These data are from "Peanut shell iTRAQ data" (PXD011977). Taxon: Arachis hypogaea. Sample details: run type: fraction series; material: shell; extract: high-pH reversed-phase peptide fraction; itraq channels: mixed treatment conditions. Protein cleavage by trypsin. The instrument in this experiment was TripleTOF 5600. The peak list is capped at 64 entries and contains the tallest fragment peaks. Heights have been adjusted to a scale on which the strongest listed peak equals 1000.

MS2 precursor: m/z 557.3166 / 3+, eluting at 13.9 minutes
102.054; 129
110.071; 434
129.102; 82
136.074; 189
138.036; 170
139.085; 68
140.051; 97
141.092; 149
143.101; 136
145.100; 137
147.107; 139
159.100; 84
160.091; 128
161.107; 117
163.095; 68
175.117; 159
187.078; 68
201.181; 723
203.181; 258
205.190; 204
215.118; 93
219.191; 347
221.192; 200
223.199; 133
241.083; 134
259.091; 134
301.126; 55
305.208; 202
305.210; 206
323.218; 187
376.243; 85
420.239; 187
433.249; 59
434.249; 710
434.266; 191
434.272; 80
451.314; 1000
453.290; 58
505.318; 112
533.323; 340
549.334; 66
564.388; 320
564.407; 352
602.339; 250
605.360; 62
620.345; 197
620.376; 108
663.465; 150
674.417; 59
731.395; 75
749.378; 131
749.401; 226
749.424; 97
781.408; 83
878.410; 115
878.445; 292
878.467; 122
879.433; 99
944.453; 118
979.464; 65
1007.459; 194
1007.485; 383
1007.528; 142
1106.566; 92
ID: (itraq8)-EVSEEEVLK(itraq8) (confidence 99%)
PTMs: an iTRAQ 8-plex tag on the N-terminus and an iTRAQ 8-plex tag on K9
Calculated monoisotopic mass: 1668.9395 Da
Error: -6.9 ppm
Explained intensity: 35%
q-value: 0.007
Neutral mass: 1668.928 Da
Residues whose order the peaks leave open: none
Fragment annotation: 451.314 -> y1, 564.407 -> y2, 663.465 -> y3, 434.249 -> b1, 533.323 -> b2, 620.345 -> b3, 749.401 -> b4, 878.445 -> b5, 1007.485 -> b6, 1106.566 -> b7, 602.339 -> b3-H2O, 731.395 -> b4-H2O, 102.054 -> immonium E